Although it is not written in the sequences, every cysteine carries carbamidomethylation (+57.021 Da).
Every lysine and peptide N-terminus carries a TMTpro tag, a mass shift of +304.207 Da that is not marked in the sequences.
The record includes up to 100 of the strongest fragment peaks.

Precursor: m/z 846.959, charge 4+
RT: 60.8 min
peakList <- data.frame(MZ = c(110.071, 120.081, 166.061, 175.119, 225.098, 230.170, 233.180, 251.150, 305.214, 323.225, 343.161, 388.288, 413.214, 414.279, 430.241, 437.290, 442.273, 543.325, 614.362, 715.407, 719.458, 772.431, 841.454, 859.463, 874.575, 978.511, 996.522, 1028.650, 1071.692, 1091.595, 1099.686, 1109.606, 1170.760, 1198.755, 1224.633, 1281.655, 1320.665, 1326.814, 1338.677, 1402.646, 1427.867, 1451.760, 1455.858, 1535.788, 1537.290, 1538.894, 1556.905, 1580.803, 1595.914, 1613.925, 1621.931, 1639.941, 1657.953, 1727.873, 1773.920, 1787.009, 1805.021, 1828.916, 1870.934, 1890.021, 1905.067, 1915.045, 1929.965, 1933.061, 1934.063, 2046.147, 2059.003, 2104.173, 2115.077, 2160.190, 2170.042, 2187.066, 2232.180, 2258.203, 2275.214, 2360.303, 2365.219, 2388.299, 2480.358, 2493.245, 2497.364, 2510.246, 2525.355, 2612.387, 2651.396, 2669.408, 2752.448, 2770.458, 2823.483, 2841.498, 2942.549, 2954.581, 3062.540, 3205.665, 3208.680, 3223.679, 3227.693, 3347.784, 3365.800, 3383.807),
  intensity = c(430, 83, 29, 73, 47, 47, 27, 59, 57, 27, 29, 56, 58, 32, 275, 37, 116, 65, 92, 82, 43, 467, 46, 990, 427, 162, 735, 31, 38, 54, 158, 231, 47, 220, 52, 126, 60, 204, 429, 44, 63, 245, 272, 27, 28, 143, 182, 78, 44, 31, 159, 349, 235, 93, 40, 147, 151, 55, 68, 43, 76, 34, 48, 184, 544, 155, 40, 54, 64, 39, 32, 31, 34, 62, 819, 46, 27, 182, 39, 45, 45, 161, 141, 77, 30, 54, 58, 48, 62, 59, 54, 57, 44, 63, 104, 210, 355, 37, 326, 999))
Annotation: 110.071 is Imm-H, 120.081 is Imm-F, 175.119 is y1, 225.098 is internal HS, 251.150 is internal IH, 305.214 is tag ion, 343.161 is internal LGGD, 413.214 is y4-NH3, 414.279 is a1, 430.241 is y4, 442.273 is b1, 543.325 is y5, 614.362 is y6, 715.407 is y7, 772.431 is y8, 841.454 is y9-H2O, 859.463 is y9, 874.575 is b2, 978.511 is y10-H2O, 996.522 is y10, 1028.650 is b4, 1071.692 is a5, 1091.595 is y11-H2O, 1099.686 is b5, 1109.606 is y11, 1170.760 is a6, 1198.755 is b6, 1224.633 is y12, 1281.655 is y13, 1320.665 is y14-H2O, 1326.814 is b7, 1338.677 is y14, 1427.867 is a8, 1451.760 is y15, 1455.858 is b8, 1538.894 is b9-H2O, 1556.905 is b9, 1580.803 is y16, 1639.941 is b10-H2O, 1657.953 is b10, 1727.873 is y17, 1787.009 is b11-H2O, 1805.021 is b11, 1828.916 is y18, 1929.965 is y19, 1934.063 is b12, 2059.003 is y20, 2104.173 is b14, 2170.042 is y21-NH3, 2187.066 is y21, 2258.203 is b16-H2O, 2493.245 is y25-H2O
Sequences that fit:
1. HKPGAVQETTFELGGDIHSGTALPASR (firm)
Mods: only the fixed ones
Molecular formula: C136[13C]14H240N38[15N]4O46
Monoisotopic mass: 3383.8083 Da
Backbone bonds with an ion: 23 of 26
Measured neutral mass: 3383.807 Da
Residues whose order the peaks leave open: P3-G4, P24-S26

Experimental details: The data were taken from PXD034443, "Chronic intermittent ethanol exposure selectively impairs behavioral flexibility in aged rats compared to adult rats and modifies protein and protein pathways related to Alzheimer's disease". Origin (species): Rattus norvegicus. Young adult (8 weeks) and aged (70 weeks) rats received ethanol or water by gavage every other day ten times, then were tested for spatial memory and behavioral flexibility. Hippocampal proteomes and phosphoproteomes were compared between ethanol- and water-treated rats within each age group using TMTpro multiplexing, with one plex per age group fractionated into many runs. Digestion of the proteins employed trypsin. Note that the instrument was Q Exactive HF.